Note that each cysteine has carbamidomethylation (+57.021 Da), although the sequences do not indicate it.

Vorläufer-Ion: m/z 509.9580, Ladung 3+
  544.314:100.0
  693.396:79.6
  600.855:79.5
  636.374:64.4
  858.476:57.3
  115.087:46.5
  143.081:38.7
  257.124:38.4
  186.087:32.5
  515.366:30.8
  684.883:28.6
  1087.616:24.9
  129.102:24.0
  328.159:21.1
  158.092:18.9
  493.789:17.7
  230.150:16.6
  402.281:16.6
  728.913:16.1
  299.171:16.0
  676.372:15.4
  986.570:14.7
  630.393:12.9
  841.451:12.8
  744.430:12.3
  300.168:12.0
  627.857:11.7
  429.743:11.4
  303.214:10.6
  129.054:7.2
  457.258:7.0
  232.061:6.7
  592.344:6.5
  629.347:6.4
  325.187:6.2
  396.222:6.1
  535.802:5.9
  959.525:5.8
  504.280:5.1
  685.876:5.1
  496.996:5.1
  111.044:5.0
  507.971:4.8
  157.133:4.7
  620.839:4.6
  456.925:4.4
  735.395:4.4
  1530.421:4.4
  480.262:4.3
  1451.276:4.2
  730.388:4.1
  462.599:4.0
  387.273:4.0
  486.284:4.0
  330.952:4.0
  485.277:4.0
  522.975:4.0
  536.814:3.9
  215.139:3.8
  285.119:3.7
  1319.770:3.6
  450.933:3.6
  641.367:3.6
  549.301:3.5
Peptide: AANAITKNNDLVRK 0.99
Chemical formula: C64H114N22O21
Bond coverage: 12 of 13
Protein's organism: Homo sapiens
Observed mass: 1526.852 Da
Order not fixed by the main ion series: R13-K14
Matched peaks: 115.087 is a2, 129.102 is y1-H2O, 143.081 is b2, 158.092 is int AN-CO, 186.087 is int AN, 215.139 is int IT, 230.150 is int TK, 257.124 is b3, 299.171 is int NAI, 300.168 is a4, 303.214 is y2, 328.159 is b4, 402.281 is y3, 429.743 is y7^2, 462.599 is y12^3, 485.277 is y8-NH3^2, 493.789 is y8^2, 504.280 is prec-NH3^3, 515.366 is y4, 535.802 is y9-NH3^2, 544.314 is y9^2, 592.344 is y10-NH3^2, 600.855 is y10^2, 627.857 is y11-NH3^2, 630.393 is y5, 636.374 is y11^2, 684.883 is y12-NH3^2, 693.396 is y12^2, 728.913 is y13^2, 744.430 is y6, 841.451 is y7-NH3, 858.476 is y7, 986.570 is y8, 1087.616 is y9

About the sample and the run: Source species: Homo sapiens. The digestion used trypsin. Tandem mass spectra were obtained by HCD.